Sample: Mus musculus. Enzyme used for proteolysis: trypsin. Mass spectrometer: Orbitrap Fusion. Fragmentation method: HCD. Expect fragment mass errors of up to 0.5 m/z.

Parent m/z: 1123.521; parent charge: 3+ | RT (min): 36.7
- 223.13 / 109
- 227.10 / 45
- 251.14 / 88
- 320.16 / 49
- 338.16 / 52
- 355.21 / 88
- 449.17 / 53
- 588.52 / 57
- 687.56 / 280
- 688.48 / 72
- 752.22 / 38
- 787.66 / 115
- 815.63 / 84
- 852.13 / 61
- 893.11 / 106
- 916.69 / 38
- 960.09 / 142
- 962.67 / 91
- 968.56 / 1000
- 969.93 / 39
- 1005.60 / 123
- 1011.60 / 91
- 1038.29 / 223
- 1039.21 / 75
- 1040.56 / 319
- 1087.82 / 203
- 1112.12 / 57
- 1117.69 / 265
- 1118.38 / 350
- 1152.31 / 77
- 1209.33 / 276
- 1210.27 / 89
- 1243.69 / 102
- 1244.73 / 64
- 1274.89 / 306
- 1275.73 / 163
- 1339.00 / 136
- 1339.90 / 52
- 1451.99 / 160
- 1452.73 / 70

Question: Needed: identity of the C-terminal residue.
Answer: Arginine (R).

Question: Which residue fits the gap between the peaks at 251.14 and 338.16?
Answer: Subtraction gives 87.02, which matches the residue mass of serine (S) (87.03).

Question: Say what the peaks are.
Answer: 588.52 [y11(2+)] | 687.56 [y13(2+)] | 752.22 [y14(2+)] | 787.66 [y15(2+)] | 852.13 [y16(2+)] | 916.69 [y17(2+)] | 960.09 [y18(2+)] | 1087.82 [y21(2+)] | 1152.31 [y22(2+)] | 1209.33 [y23(2+)] | 1339.00 [y25(2+)] | 893.11 [y25(3+)] | 1451.99 [y27(2+)] | 968.56 [y27(3+)] | 1011.60 [y28(3+)] | 1040.56 [y29(3+)] | 251.14 [b2] | 338.16 [b3] | 320.16 [b3-18] | 449.17 [b4-18] | 223.13 [a2] | 1038.29 [y20(2+) or b19-18(2+)] | 1274.89 [y24(2+) or b24(2+)] | 1117.69 [precursor-18(3+)]

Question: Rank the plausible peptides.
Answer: SYSEPEKMNEVGVSEEAEPTPCGPPRPAQPR
How sure: 0.99

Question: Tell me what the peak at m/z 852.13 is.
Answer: For m/z 852.13, the assignment is y16(2+): the last 16 residues (EAEPTPCGPPRPAQPR), charge 2+.

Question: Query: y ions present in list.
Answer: y11, y13, y14, y15, y16, y17, y18, y21, y22, y23, y25, y27, y28 and y29.

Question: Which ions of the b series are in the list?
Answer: b2 and b3.